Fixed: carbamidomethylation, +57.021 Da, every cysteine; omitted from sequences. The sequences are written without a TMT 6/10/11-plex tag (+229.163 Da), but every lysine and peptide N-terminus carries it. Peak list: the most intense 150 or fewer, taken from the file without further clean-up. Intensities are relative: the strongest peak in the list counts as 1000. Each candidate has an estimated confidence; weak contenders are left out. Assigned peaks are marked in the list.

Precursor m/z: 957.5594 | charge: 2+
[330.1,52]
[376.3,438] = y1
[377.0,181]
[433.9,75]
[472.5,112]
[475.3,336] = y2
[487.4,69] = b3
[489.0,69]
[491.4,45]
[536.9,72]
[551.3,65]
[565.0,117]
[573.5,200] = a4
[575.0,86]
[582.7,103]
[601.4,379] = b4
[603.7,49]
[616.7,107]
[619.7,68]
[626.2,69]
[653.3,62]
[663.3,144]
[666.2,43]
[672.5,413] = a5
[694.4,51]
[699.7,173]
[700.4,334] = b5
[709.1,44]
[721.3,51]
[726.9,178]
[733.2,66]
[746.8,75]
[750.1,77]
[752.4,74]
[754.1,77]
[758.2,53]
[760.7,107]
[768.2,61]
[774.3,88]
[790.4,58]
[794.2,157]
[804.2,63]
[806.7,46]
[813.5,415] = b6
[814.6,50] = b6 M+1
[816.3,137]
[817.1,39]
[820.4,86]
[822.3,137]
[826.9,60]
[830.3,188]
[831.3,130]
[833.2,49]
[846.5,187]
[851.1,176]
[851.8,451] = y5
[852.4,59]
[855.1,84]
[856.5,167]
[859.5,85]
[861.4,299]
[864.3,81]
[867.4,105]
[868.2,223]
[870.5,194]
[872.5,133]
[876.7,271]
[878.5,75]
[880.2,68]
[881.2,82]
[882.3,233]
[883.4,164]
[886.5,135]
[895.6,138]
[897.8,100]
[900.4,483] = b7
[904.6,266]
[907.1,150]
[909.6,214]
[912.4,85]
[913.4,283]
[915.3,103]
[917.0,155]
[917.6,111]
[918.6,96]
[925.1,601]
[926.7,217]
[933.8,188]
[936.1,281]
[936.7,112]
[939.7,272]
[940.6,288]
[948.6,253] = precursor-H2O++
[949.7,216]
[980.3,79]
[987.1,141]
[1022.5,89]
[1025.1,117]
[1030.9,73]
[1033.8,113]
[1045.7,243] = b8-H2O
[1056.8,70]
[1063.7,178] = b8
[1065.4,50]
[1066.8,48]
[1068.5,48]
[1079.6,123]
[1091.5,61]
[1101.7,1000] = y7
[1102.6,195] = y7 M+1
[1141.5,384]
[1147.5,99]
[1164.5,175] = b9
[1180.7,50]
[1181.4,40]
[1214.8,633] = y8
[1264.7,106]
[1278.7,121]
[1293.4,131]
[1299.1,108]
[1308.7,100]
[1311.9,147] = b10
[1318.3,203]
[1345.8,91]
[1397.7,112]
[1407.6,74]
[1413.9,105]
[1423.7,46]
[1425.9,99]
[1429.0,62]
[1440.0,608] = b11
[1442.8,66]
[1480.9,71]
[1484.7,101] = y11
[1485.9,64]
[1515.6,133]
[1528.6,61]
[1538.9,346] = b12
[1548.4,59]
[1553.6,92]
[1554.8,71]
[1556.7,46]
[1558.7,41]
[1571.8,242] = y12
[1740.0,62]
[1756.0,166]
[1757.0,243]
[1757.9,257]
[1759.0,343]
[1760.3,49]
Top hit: LSGNVLSYTFQVK - 99%
Mods: only the fixed ones | Chemical formula: C83[13C]8H146N18[15N]2O24 | Precursor error: +0.8 ppm | Share of listed intensity explained: 33% | Observed mass: 1913.104 Da | Order taken from the database: none

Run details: The sample comes from Homo sapiens. Conditions of this sample: material: bronchoalveolar lavage fluid supernatant; mixed groups: active TB pretreatment and end of treatment in one TMT set; extract: albumin and IgG depleted, C18 StageTip fractionated peptides; fraction: fraction 10. Proteolytic enzyme: trypsin. Instrument = Orbitrap Fusion Lumos; fragmentation = CID. MS2 resolution: low (0.5 m/z tolerance).